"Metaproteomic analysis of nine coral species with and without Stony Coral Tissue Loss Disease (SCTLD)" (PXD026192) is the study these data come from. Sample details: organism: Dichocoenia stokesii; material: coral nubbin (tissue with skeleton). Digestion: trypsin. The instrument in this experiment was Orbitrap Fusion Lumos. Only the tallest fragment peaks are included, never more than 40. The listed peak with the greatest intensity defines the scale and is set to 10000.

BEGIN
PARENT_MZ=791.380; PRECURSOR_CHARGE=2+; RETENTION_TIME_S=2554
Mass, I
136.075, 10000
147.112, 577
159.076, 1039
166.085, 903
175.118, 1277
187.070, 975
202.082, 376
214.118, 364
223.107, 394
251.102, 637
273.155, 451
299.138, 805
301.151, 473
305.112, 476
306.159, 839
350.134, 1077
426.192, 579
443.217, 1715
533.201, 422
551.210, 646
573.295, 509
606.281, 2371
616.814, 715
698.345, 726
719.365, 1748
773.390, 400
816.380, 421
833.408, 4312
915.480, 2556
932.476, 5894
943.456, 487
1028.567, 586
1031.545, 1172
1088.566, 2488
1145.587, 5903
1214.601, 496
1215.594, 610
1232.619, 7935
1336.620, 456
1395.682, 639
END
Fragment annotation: 175.118 [y1], 306.159 [y2], 443.217 [y3], 606.281 [y4], 719.365 [y5], 833.408 [y6], 932.476 [y7], 1031.545 [y8], 1088.566 [y9], 1145.587 [y10], 573.295 [y10^2], 1232.619 [y11], 616.814 [y11^2], 1395.682 [y12], 698.345 [y12^2], 187.070 [b2], 350.134 [b3], 551.210 [b6], 426.192 [y3-17], 816.380 [y6-17], 1214.601 [y11-18], 1215.594 [y11-17], 533.201 [b6-18], 159.076 [a2], 202.082 [internal SGG], 214.118 [internal VN], 223.107 [internal YS-28], 251.102 [internal YS], 301.151 [internal SGGV], 136.075 [immonium Y]
Proposed peptide: DAYSGGVVNLYHMR
Reliability: 0.99
Modified residues: none; Elemental formula: C69H104N20O21S; Bonds covered: 12 of 13; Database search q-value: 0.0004